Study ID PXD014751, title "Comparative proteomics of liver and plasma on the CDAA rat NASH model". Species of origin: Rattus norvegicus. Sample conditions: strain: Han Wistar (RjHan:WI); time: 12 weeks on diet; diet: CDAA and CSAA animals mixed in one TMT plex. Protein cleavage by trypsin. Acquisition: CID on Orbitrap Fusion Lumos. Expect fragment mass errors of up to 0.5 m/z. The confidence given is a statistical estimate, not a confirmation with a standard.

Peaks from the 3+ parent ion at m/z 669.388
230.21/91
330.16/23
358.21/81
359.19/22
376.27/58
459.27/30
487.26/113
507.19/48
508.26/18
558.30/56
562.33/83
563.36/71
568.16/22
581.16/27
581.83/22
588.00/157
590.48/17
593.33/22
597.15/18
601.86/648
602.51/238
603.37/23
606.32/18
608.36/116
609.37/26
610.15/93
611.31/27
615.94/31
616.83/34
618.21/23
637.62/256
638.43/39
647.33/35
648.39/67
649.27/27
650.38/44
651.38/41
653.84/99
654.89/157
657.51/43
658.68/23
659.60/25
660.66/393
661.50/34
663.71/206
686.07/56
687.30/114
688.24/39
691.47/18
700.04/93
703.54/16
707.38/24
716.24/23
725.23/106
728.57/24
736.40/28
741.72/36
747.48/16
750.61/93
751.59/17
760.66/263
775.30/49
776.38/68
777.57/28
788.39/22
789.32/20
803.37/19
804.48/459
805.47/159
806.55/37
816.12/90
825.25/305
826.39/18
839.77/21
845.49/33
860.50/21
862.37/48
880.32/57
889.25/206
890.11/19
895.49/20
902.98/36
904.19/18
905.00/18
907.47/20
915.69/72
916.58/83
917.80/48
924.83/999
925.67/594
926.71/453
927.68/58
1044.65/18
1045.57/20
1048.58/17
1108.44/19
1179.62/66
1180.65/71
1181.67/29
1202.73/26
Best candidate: (tmt)-QEAETGK(tmt)PVTMK(tmt)
Match confidence: very high
Close rivals: none
Molecular formula: C79[13C]12H155N18[15N]3O26S
Calculated mass: 2005.1486 Da
Backbone bonds with an ion: 11 of 11
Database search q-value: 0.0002
Order taken from the database: none
Peak assignments:
mz,ion
601.86,b(7)++
804.48,y(5)
660.66,y(8)++
825.25,y(11)++
760.66,y(10)++
663.71,p-H2O+++
805.47,y(5) isotope
608.36,y(3)
687.30,b(4)
487.26,b(2)
725.23,y(9)++
750.61,b(10)++
700.04,b(9)++
610.15,y(7)++
816.12,b(11)++ or y(11)-H2O++
358.21,b(1)
376.27,y(1)
558.30,b(3)
507.19,y(2)
650.38,b(8)++
688.24,b(4) isotope
845.49,b(6)
459.27,a(2)
1202.73,b(7)
609.37,y(3) isotope
707.38,y(4)
330.16,a(1)
788.39,b(5)
359.19,b(1) isotope
508.26,y(2) isotope